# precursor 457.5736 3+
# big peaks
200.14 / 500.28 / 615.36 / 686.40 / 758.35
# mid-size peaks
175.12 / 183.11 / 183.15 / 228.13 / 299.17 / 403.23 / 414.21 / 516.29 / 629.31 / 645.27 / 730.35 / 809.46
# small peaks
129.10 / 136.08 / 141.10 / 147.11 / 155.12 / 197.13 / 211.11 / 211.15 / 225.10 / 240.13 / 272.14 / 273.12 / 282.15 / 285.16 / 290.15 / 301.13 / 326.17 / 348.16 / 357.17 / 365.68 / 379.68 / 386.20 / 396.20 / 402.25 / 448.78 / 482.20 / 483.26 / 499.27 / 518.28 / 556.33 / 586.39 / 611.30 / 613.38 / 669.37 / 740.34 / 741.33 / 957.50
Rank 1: IYHSQELPIDR
Assignment confidence: very strong
Mods: none; Share of listed intensity explained: 46%; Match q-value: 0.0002; Protein match: tRNA-uridine aminocarboxypropyltransferase 1 (LOC113492720, A0A7E5VCW4); Residues the ladder does not order: I1-H3, S4-Q5
Peak identities:
- 175.12: y(1)
- 290.15: y(2)
- 403.23: y(3)
- 500.28: y(4)
- 957.50: y(8)
- 414.21: b(3)
- 629.31: b(5)
- 758.35: b(6)
- 379.68: b(6)(2+)
- 272.14: y(2)-18
- 273.12: y(2)-17
- 386.20: y(3)-17
- 483.26: y(4)-17
- 611.30: b(5)-18
- 740.34: b(6)-18
- 741.33: b(6)-17
- 730.35: a(6)
- 183.15: int. LP-28
- 211.15: int. LP
- 225.10: int. HS
- 301.13: int. YH
- 326.17: int. PID
- 482.20: int. HSQE
- 136.08: imm Y

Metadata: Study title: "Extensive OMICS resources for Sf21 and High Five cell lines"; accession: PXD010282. Species listed for the study: Spodoptera frugiperda and Trichoplusia ni. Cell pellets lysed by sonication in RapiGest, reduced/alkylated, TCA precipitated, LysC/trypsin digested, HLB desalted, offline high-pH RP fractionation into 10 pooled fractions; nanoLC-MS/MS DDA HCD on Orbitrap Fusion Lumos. Experimental condition: strain: High Five; material: cells; extract: tryptic peptides, high pH reversed-phase prefractionated; method: MaxQuant Andromeda peak list, HCD FTMS. Proteins were proteolysed with trypsin. Note that fragments of known charge are reported as if singly charged.